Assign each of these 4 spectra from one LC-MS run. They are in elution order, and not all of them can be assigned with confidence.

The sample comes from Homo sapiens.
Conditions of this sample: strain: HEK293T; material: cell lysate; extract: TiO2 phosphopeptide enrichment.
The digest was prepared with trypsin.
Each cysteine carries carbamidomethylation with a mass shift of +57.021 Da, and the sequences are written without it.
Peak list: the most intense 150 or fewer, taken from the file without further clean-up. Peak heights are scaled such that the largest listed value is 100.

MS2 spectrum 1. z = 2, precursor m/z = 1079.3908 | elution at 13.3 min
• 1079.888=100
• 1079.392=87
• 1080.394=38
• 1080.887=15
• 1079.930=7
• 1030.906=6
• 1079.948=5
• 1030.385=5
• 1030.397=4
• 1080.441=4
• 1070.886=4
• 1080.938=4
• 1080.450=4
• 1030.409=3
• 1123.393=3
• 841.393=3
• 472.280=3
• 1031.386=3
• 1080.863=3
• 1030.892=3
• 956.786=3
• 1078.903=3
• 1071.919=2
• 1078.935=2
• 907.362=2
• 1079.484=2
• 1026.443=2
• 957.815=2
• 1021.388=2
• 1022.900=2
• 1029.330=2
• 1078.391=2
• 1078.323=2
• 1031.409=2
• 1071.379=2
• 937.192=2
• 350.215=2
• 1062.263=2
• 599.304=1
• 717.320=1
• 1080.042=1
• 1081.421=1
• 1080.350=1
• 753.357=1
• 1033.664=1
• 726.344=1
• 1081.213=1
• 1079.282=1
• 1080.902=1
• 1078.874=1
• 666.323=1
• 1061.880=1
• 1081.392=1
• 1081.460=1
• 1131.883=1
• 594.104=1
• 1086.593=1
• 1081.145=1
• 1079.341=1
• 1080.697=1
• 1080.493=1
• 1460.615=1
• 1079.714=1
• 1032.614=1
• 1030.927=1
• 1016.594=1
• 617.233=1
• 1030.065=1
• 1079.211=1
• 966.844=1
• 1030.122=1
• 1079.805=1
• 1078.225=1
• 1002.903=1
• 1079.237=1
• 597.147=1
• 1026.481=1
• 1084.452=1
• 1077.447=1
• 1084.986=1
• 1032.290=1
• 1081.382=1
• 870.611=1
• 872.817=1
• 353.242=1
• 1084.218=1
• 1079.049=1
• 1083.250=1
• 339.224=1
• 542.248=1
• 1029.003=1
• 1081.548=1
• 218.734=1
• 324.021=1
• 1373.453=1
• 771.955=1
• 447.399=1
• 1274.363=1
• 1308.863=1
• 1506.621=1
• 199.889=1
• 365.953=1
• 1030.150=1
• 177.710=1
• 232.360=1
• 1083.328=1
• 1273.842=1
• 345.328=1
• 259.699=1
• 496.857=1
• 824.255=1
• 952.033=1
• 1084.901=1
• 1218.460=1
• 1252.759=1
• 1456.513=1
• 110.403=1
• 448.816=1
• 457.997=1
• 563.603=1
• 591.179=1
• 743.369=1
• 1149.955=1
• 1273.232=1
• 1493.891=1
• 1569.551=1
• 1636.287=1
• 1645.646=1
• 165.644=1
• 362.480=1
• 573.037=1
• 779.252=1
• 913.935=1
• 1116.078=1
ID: HIVSNDSS(ph)DS(ph)DDESHEPK
Confidence: likely
Alternatives: HIVSNDS(ph)SDS(ph)DDESHEPK [long shot]; HIVSNDSS(ph)DSDDES(ph)HEPK [long shot]
The doubt is over which residue is modified.
Ions assigned (top candidate): y6 = 726.344, y9 = 1123.393, b3 = 350.215, b6 = 666.323, b7 = 753.357, b16^2 = 957.815, precursor-H3PO4^2 = 1030.397, precursor-NH3^2 = 1070.886, precursor^2 = 1079.392, precursor-H3PO4^2 M+1 = 1030.892, precursor-H3PO4^2 M+1 = 1030.906, precursor-H3PO4^2 M+2 = 1031.386, precursor-H3PO4^2 M+2 = 1031.409, precursor-NH3^2 M+1 = 1071.379

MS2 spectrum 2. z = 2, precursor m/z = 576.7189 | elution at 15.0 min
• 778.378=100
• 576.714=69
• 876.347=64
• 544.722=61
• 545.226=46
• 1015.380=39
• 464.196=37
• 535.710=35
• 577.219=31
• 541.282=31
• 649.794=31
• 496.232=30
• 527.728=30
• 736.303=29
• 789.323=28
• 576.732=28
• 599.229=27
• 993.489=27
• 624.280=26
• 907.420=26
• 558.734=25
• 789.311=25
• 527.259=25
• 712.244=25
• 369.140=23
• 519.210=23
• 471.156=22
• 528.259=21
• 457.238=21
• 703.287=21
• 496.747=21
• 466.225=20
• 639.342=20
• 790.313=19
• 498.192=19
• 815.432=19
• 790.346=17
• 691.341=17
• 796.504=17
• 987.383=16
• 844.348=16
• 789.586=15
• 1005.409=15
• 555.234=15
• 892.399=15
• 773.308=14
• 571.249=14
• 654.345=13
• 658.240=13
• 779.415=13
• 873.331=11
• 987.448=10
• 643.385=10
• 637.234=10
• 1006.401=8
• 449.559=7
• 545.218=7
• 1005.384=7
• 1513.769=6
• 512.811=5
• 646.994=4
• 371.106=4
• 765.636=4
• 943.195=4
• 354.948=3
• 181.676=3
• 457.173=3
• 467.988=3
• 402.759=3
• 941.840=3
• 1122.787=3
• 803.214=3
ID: M(ox)ESSFGS(ph)PSK
Confidence: likely
Alternatives: M(ox)ESSFGSPS(ph)K [long shot]
The doubt is over which residue is modified.
Ions assigned (top candidate): y4 = 498.192, y7 = 789.323, y8 = 876.347, y9 = 1005.384, y5-H3PO4 = 457.238, y7-H3PO4 = 691.341, y8-H3PO4 = 778.378, y9-H3PO4 = 907.420, y9-H2O = 987.383, b6-H2O = 637.234, precursor-H3PO4^2 = 527.728, precursor-CH4SO^2 = 544.722, precursor^2 = 576.714, precursor-CH4SO^2 M+1 = 545.226, precursor^2 M+1 = 577.219

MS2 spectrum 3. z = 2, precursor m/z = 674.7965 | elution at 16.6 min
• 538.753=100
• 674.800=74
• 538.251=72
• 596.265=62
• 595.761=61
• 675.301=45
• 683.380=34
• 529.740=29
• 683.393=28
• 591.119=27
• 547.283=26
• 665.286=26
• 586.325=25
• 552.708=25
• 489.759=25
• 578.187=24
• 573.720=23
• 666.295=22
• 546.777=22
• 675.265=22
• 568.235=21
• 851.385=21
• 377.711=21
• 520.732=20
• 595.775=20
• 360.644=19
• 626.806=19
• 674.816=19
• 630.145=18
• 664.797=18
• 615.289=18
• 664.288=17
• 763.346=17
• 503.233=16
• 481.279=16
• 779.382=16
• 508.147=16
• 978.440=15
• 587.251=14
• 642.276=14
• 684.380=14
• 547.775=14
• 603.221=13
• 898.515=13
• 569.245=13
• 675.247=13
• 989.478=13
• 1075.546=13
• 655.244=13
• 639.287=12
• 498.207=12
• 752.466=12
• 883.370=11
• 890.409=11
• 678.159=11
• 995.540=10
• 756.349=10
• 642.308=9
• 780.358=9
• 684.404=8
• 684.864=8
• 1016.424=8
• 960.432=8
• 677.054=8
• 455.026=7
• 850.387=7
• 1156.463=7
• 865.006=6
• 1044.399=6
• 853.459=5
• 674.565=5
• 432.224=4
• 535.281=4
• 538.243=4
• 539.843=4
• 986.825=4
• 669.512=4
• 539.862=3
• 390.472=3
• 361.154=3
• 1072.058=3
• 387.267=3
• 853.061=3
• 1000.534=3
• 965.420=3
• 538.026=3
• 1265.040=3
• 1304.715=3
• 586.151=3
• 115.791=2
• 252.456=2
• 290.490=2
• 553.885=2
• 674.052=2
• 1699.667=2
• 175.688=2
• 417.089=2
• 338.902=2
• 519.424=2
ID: ASDPQS(ph)PPQVSR
Confidence: near certain
Alternatives: none
Ions assigned: y5 = 586.325, y6 = 683.380, y7 = 850.387, y8 = 978.440, y9^2 = 538.251, y10^2 = 595.761, y11^2 = 639.287, y8-H2O = 960.432, y9-NH3^2 = 529.740, y10-H3PO4^2 = 546.777, y10-NH3^2 = 587.251, b6-H3PO4 = 568.235, b7-H3PO4 = 665.286, b9-H3PO4 = 890.409, b10-H3PO4 = 989.478, b11-H2O = 1156.463, precursor^2 = 674.800, int. DPQS(ph) = 508.147, y10-H3PO4^2 M+1 = 547.283, y10^2 M+1 = 596.265, b7-H3PO4 M+1 = 666.295, y6 M+1 = 684.380

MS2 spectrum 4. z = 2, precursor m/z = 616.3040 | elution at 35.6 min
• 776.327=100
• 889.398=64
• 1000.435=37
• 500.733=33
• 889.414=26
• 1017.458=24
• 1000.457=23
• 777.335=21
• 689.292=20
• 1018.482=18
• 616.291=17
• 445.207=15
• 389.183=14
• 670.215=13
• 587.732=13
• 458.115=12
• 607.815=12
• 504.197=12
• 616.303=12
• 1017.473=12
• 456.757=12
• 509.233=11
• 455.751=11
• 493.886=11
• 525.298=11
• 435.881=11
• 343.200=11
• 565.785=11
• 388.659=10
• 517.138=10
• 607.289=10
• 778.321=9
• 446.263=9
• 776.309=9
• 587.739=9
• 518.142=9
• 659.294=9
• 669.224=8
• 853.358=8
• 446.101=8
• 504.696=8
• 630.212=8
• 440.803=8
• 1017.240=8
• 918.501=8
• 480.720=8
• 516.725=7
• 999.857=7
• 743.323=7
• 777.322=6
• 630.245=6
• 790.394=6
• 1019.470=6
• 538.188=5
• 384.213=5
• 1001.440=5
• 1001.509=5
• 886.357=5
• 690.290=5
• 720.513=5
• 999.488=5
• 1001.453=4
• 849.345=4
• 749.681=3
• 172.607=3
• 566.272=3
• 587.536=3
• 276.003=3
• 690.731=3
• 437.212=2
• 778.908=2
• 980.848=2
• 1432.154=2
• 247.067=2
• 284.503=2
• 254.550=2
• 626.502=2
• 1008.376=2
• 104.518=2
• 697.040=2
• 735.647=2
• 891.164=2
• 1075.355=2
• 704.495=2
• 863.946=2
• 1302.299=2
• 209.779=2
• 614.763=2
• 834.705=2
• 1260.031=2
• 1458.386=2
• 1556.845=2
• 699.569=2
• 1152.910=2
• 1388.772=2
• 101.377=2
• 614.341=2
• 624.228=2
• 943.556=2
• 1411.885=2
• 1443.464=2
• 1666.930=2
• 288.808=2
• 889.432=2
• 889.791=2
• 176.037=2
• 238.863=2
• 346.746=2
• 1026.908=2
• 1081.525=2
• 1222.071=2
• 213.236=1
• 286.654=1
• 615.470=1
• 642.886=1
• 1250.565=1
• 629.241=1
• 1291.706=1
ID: TLQISY(ph)DALK
Confidence: near certain
Alternatives: none
Ions assigned: y4 = 446.263, y5 = 689.292, y6 = 776.327, y6^2 = 388.659, y7 = 889.414, y7^2 = 445.207, y8 = 1017.458, y8^2 = 509.233, y9^2 = 565.785, b3 = 343.200, y8-NH3 = 1000.435, y8-NH3^2 = 500.733, b5-H2O = 525.298, precursor-H2O^2 = 607.289, precursor^2 = 616.303, int. SY(ph)D = 446.101, int. SY(ph)DA = 517.138, y5 M+1 = 690.290, y6 M+1 = 777.335, y8-NH3 M+1 = 1001.440